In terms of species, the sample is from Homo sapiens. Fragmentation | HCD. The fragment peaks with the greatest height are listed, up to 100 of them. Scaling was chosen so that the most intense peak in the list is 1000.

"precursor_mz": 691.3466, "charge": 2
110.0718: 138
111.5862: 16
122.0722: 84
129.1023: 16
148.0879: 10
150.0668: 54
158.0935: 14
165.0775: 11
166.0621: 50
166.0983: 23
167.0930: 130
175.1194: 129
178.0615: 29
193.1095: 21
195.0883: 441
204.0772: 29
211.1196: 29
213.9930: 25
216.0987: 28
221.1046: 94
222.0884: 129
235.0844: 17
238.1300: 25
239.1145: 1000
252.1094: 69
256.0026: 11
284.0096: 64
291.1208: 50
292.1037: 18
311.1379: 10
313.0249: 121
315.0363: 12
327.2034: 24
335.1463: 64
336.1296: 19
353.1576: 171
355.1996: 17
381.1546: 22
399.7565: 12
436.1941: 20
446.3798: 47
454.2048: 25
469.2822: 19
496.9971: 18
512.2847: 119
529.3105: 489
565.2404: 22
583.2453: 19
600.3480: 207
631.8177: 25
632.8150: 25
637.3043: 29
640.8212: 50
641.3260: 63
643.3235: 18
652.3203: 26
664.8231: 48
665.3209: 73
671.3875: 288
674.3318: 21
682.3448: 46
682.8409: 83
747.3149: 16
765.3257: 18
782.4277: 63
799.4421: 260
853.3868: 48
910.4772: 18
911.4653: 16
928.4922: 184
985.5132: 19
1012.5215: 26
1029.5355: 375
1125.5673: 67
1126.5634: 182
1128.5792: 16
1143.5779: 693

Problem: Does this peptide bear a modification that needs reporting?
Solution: No reportable modification.

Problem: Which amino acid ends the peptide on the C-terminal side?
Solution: It is arginine (R).

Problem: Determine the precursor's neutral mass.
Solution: 1380.679 Da, the result of (m/z minus 1.00728) times 2.

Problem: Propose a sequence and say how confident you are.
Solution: THNTEQAAPSGLR
Assignment confidence: 99%

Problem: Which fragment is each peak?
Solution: H immonium = 110.0718 | y1-NH3 = 158.0935 | y1 = 175.1194 | a2 = 211.1196 | NT internal = 216.0987 | b2-H2O = 221.1046 | b2 = 239.1145 | HN internal = 252.1094 | b3-H2O = 335.1463 | b3-NH3 = 336.1296 | b3 = 353.1576 | PSGL internal = 355.1996 | b4-H2O = 436.1941 | b4 = 454.2048 | y5-NH3 = 512.2847 | y5 = 529.3105 | b5-H2O = 565.2404 | b5 = 583.2453 | y6 = 600.3480 | y12-H2O^2+ = 631.8177 | y12^2+ = 640.8212 | y12^2+ 13C = 641.3260 | y7 = 671.3875 | precursor-H2O^2+ = 682.3448 | b7-NH3 = 765.3257 | y8 = 799.4421 | b8 = 853.3868 | y9-H2O = 910.4772 | y9-NH3 = 911.4653 | y9 = 928.4922 | y10 = 1029.5355 | y11-H2O = 1125.5673 | y11 = 1143.5779

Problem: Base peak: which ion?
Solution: m/z 239.1145 corresponds to b2, i.e. the first 2 residues (TH), charge 1+.

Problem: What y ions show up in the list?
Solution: y1, y5, y6, y7, y8, y9, y10, y11 and y12.

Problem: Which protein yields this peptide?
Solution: GRAM domain-containing protein 2B (GRAMD2B, Q96HH9), residues 384 to 396.

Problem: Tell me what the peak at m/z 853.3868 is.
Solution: The peak at m/z 853.3868 is the ion b8, which here means the first 8 residues (THNTEQAA), charge 1+.